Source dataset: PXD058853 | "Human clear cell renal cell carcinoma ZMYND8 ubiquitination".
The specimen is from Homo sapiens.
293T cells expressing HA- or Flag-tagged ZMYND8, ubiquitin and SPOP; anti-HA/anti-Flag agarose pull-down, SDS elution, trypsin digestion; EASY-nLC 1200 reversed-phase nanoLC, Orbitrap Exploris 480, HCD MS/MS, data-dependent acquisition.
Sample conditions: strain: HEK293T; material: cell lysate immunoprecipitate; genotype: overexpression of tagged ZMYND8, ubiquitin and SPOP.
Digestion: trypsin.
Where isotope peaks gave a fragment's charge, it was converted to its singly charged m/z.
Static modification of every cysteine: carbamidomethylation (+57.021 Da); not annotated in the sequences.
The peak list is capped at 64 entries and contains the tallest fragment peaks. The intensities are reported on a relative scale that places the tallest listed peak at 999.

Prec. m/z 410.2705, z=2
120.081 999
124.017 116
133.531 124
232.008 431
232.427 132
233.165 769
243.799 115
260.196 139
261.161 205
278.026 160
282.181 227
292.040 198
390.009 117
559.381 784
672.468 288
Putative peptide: FLVSLLK
Probability: 70%
Alternative assignments: FISLVLK, probability 15%; FLVTVIK, probability 10%
Different peptides fit this precursor.
Annotation for the first candidate: 260.196 [y2+]; 559.381 [y5+]; 672.468 [y6+]; 261.161 [b2+]; 233.165 [a2+]; 120.081 [immonium F]